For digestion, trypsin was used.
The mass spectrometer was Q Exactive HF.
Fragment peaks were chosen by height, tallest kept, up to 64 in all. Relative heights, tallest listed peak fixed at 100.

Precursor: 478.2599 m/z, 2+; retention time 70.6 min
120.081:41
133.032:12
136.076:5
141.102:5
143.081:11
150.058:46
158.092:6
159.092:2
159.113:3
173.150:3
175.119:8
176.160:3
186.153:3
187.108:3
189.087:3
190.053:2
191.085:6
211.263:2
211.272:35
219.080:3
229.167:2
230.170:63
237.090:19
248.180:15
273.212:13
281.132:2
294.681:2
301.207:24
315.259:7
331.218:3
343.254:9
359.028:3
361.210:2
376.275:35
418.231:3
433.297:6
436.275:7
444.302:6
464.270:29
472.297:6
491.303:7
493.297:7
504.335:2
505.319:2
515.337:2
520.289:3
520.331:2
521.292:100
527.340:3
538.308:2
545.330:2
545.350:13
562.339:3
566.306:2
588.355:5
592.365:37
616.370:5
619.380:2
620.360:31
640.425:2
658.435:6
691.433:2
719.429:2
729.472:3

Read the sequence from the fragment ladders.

The precursor has m/z 478.2599 and charge 2+, which gives a neutral mass of 954.505 Da.

From the N-terminus, the b series, with one proton (1.007) as its origin:
b1 301.207: +300.200 = A with the terminal +229.16
b2 464.270: +163.063 = Y
b3 521.292: +57.022 = G
b4 620.360: +99.068 = V
b5 719.429: +99.069 = V
Last b ion to whole peptide (MH+, less water): 218.07 = tentatively A + M(+15.99), or M + S, order unknown

Putting the steps together: [TMT6plex]-AYGVV<218.07>. This is not a full sequence.

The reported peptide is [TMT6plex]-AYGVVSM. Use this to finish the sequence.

The gap of 218.07 is SM, calculated 218.073.
Total: 954.505 Da calculated, 954.505 Da from the precursor.

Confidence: 98%
Fragment matches:
150.058	y1 +M
237.090	y2 +S
301.207	b1 +[TMT6plex]-A
464.270	b2 +Y
521.292	b3 +G
620.360	b4 +V
719.429	b5 +V
219.080	y2-H2O
273.212	a1
436.275	a2
493.297	a3
592.365	a4
691.433	a5
159.113	int VS-CO
187.108	int VS
136.076	Imm-Y
230.170	whole tag